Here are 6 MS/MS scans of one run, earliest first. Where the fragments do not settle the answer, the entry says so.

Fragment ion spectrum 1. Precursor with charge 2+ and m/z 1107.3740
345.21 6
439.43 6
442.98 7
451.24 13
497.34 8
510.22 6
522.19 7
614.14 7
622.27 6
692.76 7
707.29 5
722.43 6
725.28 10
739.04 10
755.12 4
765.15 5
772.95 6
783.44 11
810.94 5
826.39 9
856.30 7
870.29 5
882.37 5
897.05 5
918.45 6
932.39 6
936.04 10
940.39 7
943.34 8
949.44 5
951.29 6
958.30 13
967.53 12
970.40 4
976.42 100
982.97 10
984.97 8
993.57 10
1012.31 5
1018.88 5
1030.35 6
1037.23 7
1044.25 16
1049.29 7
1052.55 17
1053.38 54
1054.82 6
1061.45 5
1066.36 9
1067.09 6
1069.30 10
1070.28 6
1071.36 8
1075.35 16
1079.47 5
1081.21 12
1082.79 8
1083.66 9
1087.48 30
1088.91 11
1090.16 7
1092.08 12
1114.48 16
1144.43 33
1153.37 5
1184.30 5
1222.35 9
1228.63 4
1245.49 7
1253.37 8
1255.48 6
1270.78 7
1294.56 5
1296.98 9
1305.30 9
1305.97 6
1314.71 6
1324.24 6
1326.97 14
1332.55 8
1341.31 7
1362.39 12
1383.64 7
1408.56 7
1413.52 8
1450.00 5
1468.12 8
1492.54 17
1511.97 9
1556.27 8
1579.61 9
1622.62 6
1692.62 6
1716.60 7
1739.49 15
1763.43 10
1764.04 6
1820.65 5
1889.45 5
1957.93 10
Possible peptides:
  M[Oxidation]DPDC[Carbamidomethyl]SC[Carbamidomethyl]STGGSC[Carbamidomethyl]TC[Carbamidomethyl]AGSC[Carbamidomethyl]K, very strong, 99%
Neutral mass: 2212.733 Da
Peaks accounted for: 976.42 [y18²⁺], 1144.43 [y11], 1087.48 [y10], 1492.54 [y14], 1739.49 [y16], 451.24 [y4], 967.53 [y18-H2O²⁺], 783.44 [y7], 1763.43 [b16], 1069.30 [y10-H2O], 1579.61 [y15], 1332.55 [y13], 1253.37 [b12-H2O], 1413.52 [b13-H2O], 943.34 [y8], 522.19 [y5], 1245.49 [y12], 1030.35 [y9], 951.29 [b8-H2O], 1692.62 [b15], 870.29 [y16²⁺], 1012.31 [y9-H2O], 1184.30 [b11], 882.37 [b7], 1820.65 [b17]

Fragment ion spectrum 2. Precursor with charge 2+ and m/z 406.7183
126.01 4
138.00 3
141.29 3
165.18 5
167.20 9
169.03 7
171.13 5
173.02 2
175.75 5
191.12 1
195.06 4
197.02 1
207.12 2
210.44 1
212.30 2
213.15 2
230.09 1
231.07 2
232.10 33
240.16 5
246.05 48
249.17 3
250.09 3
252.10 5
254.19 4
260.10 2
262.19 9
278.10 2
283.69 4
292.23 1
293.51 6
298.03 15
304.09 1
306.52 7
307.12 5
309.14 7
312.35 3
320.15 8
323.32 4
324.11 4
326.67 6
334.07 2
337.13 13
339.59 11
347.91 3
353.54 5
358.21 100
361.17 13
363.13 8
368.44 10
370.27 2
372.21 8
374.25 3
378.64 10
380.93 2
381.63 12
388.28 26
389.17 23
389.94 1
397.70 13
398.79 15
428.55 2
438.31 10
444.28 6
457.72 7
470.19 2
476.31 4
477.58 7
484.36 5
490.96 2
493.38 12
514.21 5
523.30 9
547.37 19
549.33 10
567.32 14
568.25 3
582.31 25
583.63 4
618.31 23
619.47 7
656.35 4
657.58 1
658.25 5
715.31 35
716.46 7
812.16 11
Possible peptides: no reliable match
Neutral mass: 811.422 Da

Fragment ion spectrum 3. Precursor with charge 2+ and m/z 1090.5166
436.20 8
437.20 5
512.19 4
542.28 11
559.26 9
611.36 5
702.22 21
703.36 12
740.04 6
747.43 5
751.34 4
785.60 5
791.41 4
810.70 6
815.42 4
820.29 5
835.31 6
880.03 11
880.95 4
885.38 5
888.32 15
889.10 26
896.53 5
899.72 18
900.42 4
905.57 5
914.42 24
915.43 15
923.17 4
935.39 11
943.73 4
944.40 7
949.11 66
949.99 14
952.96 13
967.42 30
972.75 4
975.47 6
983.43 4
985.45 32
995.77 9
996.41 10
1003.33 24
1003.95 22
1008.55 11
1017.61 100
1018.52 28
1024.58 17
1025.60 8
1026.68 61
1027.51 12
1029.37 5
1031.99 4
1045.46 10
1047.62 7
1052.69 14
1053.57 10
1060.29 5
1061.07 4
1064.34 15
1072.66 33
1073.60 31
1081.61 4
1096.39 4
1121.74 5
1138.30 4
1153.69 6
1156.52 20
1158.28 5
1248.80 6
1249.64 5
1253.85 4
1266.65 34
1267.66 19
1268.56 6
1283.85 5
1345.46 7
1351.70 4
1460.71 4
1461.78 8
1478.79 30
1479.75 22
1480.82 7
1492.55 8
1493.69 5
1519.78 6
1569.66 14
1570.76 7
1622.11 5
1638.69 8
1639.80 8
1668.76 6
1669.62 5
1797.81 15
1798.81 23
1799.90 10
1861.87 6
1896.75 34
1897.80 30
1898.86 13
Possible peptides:
  FQEHC[Carbamidomethyl]PDLERQEVEVHK, very strong, 99%
Neutral mass: 2179.019 Da
Peaks accounted for: 949.11 [b15²⁺], 1896.75 [b15], 1266.65 [y10], 1897.80 [b15 isotope], 1478.79 [y12], 914.42 [b7], 1479.75 [y12 isotope], 702.22 [b5], 1156.52 [b9], 1267.66 [y10 isotope], 899.72 [b14²⁺], 1024.58 [y8], 915.43 [b7 isotope], 1797.81 [b14], 1569.66 [b12], 952.96 [y15²⁺], 703.36 [b5 isotope], 542.28 [b4], 1638.69 [y13], 1025.60 [y8 isotope], 1639.80 [y13 isotope], 1461.78 [y12-NH3], 1570.76 [b12 isotope], 740.04 [y12²⁺], 1153.69 [y9], 1248.80 [y10-H2O], 1668.76 [b13], 611.36 [y5], 1669.62 [b13 isotope], 512.19 [y4], 1081.61 [p-H2O²⁺], 1460.71 [y12-H2O]

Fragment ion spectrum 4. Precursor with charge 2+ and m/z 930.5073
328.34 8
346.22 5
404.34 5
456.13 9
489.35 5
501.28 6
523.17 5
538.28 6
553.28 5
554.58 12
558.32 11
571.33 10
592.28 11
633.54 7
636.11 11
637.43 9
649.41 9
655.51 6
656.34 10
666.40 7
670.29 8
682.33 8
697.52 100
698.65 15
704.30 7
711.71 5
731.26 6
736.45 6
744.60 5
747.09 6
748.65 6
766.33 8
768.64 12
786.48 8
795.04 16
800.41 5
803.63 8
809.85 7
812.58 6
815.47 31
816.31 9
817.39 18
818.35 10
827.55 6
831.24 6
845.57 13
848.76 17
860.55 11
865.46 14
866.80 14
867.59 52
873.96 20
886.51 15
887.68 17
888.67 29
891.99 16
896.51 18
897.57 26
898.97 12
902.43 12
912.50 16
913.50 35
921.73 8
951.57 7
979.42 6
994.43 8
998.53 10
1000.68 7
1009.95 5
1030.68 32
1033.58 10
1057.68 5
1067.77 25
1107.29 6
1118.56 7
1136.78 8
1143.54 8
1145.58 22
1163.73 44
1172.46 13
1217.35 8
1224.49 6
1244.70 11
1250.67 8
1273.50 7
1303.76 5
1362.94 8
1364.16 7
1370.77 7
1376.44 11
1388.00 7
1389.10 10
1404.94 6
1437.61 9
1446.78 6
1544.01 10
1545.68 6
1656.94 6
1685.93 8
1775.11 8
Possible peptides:
  QILTC[Carbamidomethyl]TIYGIPQPTVR, very strong, 98%
Neutral mass: 1859.000 Da
Peaks accounted for: 697.52 [y6], 867.59 [y8], 1163.73 [b10], 1030.68 [y9], 1145.58 [b10-H2O], 698.65 [y6 isotope], 866.80 [y15²⁺], 1244.70 [y11], 1033.58 [b9-NH3], 456.13 [b4], 1685.93 [b15], 1143.54 [y10], 921.73 [p-H2O²⁺], 1370.77 [b12-H2O], 1404.94 [y12], 812.58 [b7-H2O]

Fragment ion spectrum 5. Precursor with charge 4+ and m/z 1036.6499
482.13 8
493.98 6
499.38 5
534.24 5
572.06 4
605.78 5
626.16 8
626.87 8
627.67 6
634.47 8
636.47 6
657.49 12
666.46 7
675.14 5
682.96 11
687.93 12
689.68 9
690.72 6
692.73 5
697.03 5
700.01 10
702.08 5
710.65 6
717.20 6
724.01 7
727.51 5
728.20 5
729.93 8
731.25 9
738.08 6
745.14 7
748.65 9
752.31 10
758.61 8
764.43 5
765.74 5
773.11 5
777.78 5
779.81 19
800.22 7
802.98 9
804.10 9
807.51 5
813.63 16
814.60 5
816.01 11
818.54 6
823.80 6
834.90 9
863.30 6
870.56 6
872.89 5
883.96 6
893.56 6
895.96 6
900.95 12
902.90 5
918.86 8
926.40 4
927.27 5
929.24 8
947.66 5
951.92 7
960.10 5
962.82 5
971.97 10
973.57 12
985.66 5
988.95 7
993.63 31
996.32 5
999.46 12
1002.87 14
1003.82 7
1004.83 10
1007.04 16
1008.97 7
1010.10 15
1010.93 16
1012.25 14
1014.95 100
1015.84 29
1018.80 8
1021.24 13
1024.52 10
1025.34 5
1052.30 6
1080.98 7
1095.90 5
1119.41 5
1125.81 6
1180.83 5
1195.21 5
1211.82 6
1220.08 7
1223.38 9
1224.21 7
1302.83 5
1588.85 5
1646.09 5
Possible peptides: unidentified
Neutral mass: 4142.570 Da

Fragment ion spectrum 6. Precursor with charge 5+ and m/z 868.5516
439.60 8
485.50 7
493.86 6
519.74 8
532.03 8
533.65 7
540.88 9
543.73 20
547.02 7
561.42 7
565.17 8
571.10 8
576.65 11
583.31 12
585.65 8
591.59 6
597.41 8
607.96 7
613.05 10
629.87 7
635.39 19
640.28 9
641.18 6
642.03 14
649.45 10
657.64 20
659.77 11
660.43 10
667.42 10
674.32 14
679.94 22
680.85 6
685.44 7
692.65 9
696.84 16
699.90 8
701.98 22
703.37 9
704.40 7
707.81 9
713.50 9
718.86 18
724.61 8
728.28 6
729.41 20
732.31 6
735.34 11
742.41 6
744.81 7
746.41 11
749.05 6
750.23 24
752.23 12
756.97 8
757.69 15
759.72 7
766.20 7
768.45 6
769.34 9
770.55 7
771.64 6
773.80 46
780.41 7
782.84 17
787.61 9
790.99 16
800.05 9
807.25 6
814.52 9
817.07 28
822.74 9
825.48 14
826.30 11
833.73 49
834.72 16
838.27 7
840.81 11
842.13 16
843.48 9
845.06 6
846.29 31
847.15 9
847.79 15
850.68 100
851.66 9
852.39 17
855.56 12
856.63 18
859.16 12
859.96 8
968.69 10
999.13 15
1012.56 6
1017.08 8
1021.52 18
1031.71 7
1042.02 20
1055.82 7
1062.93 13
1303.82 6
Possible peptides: no reliable match
Neutral mass: 4337.722 Da

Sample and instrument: The sample originates from Canis lupus familiaris. EVs from conditioned medium isolated by differential ultracentrifugation (143,000 x g); reduced, alkylated, trypsin-digested with deoxycholate, Strata-X cleanup; nano-LC C18 5–50% acetonitrile gradient on Orbitrap Elite. The sample: strain: MDCK; material: extracellular vesicles from conditioned medium; medium: MEM with 5% exosome-depleted FBS; extract: ultracentrifugation pellet, tryptic digest. Peptides were generated by digestion with trypsin. Instrument | LTQ Orbitrap Elite. Fragment m/z values are accurate only to about 0.5.